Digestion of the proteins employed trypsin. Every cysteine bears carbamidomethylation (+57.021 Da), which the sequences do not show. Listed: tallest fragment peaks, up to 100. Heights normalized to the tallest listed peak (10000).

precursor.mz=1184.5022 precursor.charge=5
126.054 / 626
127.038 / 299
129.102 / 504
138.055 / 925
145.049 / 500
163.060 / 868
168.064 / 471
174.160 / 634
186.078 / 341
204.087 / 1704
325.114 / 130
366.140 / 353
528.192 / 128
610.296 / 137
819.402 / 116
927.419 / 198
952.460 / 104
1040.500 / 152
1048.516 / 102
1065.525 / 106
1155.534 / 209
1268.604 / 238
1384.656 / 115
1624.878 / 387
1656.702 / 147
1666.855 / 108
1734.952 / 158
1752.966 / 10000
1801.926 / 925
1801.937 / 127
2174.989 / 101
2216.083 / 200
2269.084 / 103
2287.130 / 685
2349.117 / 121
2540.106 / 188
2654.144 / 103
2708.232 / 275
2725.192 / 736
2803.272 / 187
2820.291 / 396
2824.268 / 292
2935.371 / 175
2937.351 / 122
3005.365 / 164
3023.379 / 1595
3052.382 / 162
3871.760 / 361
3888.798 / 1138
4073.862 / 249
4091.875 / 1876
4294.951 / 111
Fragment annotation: ox HexNAc fragment 138.06 | ox HexNAc-2H2O 168.06 | ox HexNAc-H2O 186.08 | ox HexNAc 204.09 | ox HexHexNAc 366.14 | ox Hex2HexNAc 528.19 | y5 610.30 | b8 819.40 | y8 952.46 | y9-NH3 1048.52 | y9 1065.53 | Y4^4 1155.53 | b13 1384.66 | b20 2174.99 | b23 2540.11 | b24 2654.14 | b25 2725.19 | y25-NH3 2803.27 | y25 2820.29 | b26 2824.27 | b27 2937.35 | b28 3052.38 | Y0 3888.80 | Y1 4091.88 | Y2 4294.95
Best match: GPSQAQHISYSLDGGYTFQHYSDNAVLDINSSNFR with an N-glycan of about 2029 Da, composition not settled, taking the precursor as the M+1 isotope peak (strong)
Precursor neutral mass: 5917.475 Da